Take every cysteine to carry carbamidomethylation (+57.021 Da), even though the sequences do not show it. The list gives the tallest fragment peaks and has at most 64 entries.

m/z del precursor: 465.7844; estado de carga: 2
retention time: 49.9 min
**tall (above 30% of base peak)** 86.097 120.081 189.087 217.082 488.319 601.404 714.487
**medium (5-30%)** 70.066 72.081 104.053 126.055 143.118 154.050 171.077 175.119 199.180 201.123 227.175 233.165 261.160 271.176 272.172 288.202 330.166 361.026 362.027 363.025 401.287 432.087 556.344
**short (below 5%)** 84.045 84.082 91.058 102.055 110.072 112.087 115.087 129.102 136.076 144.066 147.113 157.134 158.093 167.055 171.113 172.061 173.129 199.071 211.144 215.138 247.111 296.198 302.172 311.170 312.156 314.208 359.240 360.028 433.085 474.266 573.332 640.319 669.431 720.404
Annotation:
mz,ion
84.045,immonium E-H2O
86.097,immonium L/I
102.055,immonium E
112.087,immonium R-NH3
158.093,y1-NH3
173.129,IS-CO internal
175.119,y1
189.087,a2
199.071,b2-H2O
199.180,LI-CO internal
201.123,IS internal
217.082,b2
227.175,LI internal
271.176,y2-NH3
288.202,y2
296.198,LIS-H2O internal
302.172,a3
312.156,b3-H2O
314.208,LIS internal
330.166,b3
401.287,y3
488.319,y4
601.404,y5
714.487,y6
Top candidate: SELISLIR - almost certain
Mods: none | Precursor error: -0.4 ppm | Residues the ladder does not order: S1-E2

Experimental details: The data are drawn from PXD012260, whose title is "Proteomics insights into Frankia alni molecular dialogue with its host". The specimen is from Frankia alni ACN14a. Peptides were produced with trypsin as the protease. Run on Q Exactive.